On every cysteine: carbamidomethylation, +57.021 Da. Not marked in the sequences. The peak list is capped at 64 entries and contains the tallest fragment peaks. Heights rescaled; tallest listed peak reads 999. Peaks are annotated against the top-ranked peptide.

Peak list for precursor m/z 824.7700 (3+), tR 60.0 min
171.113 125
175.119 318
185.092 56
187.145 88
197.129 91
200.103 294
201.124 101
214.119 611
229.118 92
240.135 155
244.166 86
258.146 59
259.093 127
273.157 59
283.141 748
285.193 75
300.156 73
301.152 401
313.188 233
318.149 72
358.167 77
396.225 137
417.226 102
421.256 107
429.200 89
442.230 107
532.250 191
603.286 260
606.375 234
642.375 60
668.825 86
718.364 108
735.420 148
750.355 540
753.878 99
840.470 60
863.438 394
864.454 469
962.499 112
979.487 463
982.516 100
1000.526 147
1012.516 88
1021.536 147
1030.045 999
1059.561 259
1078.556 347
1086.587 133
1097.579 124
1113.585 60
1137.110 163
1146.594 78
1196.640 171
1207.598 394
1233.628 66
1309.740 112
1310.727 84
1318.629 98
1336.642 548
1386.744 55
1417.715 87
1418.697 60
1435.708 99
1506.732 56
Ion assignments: 175.119 = y1 +R | 532.250 = y5 | 603.286 = y6 +A | 750.355 = y7 +F | 863.438 = y8 +I | 1059.561 = y10 +PV | 1146.594 = y11 +S | 1233.628 = y12 +S | 1417.715 = y14 +PS | 1030.045 = y19^2 | 1086.587 = y20^2 +I | 1137.110 = y21^2 +T | 200.103 = b2 +(+43.01)-GV | 301.152 = b3 +T | 1021.536 = y19-17^2 | 283.141 = b3-18 | 396.225 = b4-18 | 273.157 = a3 | 185.092 = internal PS | 197.129 = internal PV | 201.124 = internal VT | 313.188 = internal KPS | 417.226 = internal PYR | 642.375 = internal PYRPK
Possible sequences:
- (+43.01)-GVTIPYRPKPSSSPVIFAGGQDR - 99%
Elemental formula: C110H174N32O33
Calculated mass: 2471.2921 Da
Backbone bonds with an ion: 12 of 22
Taxon: Homo sapiens
Neutral mass: 2471.288 Da

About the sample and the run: The sample is from Homo sapiens. Sample details: method: shotgun proteomics, Q Exactive. Digestion was done with trypsin. Fragmentation type: HCD.